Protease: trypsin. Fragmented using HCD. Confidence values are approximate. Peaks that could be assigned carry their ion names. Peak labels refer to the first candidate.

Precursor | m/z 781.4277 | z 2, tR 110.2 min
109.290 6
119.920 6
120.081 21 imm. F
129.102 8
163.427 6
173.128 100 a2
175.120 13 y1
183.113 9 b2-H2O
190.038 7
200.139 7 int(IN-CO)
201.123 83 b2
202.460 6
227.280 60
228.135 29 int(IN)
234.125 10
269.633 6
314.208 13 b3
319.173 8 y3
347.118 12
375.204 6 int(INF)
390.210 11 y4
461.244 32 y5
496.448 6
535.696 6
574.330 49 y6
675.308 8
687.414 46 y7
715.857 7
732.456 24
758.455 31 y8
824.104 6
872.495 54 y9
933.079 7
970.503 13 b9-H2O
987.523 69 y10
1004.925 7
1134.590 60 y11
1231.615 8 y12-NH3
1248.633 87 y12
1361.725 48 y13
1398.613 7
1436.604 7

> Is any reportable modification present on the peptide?
No, there is none to report.

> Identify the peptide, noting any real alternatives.
* TVINFDNAIIAAGSR [0.90]

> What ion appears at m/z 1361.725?
The ion y13 accounts for m/z 1361.725: the last 13 residues (INFDNAIIAAGSR), charge 1+.

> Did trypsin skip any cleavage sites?
Count: 0.

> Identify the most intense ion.
The ion observed at m/z 173.128 is a2. It represents the first 2 residues (TV), charge 1+, minus CO.